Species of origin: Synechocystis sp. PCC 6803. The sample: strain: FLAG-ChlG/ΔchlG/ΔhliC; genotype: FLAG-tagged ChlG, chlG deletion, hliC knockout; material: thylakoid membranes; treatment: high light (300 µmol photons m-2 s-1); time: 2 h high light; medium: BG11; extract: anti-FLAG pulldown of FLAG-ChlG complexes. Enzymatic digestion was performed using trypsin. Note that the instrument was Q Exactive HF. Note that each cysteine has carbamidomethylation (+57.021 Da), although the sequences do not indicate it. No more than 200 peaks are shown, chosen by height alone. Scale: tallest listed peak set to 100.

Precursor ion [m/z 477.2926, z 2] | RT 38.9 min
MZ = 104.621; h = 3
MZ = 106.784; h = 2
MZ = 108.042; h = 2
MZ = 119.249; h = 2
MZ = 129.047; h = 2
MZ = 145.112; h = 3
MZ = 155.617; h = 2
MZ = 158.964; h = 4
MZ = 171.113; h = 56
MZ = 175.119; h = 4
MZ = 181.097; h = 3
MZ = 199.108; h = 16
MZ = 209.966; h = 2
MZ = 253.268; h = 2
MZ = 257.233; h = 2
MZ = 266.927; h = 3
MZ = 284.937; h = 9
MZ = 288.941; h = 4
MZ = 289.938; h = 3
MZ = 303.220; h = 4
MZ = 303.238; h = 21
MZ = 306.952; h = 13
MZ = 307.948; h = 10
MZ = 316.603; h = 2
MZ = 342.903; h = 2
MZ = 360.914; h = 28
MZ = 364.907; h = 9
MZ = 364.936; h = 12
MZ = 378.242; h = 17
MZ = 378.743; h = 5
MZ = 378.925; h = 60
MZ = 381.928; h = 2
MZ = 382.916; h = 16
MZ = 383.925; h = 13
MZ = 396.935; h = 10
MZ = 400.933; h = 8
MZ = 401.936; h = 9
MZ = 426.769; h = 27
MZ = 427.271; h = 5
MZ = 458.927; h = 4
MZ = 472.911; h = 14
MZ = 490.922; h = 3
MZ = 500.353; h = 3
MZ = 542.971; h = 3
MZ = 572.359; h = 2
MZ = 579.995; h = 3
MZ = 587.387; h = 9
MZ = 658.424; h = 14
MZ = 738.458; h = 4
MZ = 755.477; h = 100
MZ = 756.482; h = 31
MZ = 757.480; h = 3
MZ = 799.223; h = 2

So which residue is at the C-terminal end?
That is arginine (R).

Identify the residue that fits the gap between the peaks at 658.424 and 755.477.
The gap comes to 97.053. The residue that fits is proline (P), residue mass 97.053.

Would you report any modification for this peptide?
No, there is none to report.

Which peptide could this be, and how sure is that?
{"TPPASVLIR": 0.99}

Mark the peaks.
[(755.48, "y(7)"), (171.11, "a(2)"), (756.48, "y(7) isotope"), (426.77, "y(8) 2+"), (378.24, "y(7) 2+"), (199.11, "b(2)"), (658.42, "y(6)"), (587.39, "y(5)"), (378.74, "y(7) 2+ isotope"), (427.27, "y(8) 2+ isotope"), (175.12, "y(1)"), (738.46, "y(7)-NH3"), (757.48, "y(7) 2nd isotope"), (500.35, "y(4)"), (181.10, "b(2)-H2O")]

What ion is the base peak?
m/z 755.477 = y(7); the last 7 residues (PASVLIR), charge 1+.

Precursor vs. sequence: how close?
The error is +0.1 ppm, given a calculated m/z of 477.2926.

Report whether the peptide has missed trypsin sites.
None.